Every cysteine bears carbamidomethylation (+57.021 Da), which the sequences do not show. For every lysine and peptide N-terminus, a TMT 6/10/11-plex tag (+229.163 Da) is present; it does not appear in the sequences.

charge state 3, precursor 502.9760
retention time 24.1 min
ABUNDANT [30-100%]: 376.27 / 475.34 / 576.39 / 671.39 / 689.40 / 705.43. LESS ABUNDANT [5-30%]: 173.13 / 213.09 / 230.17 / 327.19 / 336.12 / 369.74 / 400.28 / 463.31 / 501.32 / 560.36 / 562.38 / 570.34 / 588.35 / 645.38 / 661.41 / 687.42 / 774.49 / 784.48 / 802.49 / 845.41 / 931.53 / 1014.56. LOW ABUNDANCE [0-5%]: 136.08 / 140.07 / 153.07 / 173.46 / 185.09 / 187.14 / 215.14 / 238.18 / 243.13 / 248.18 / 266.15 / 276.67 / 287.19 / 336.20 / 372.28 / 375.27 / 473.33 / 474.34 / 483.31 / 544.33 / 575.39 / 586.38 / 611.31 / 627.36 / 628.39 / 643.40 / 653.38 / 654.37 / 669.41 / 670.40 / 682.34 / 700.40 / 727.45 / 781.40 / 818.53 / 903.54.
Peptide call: GLTSTIETVK
Assignment confidence: near certain, 99%
Also possible: nothing close
Elemental formula: C61[13C]8H121N13[15N]2O21; Explained intensity: 79%; Backbone bonds with an ion: 9 of 9; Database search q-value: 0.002; Order taken from the database: none
Peak assignments: internal LT-CO = 187.14 | internal LT = 215.14 | tag ion = 230.17 | y2++ = 238.18 | internal IE = 243.13 | b1+ = 287.19 | a2+ = 372.28 | y1+ = 376.27 | b2+ = 400.28 | a3+ = 473.33 | y2+ = 475.34 | b3-H2O+ = 483.31 | b3+ = 501.32 | a4+ = 560.36 | b4-H2O+ = 570.34 | y3+ = 576.39 | b4+ = 588.35 | a5+ = 661.41 | b5-H2O+ = 671.39 | y4-H2O+ = 687.42 | b5+ = 689.40 | y4+ = 705.43 | a6+ = 774.49 | b6-H2O+ = 784.48 | b6+ = 802.49 | a7+ = 903.54 | b7+ = 931.53 | b8-H2O+ = 1014.56

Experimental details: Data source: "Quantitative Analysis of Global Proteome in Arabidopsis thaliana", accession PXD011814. Biological source: Arabidopsis thaliana. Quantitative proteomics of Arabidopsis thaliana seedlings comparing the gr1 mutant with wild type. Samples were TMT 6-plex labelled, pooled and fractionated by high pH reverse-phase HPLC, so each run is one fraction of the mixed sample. Recorded for this sample: material: seedling. The protease here was trypsin. MS2 spectra: HCD, acquired on Q Exactive.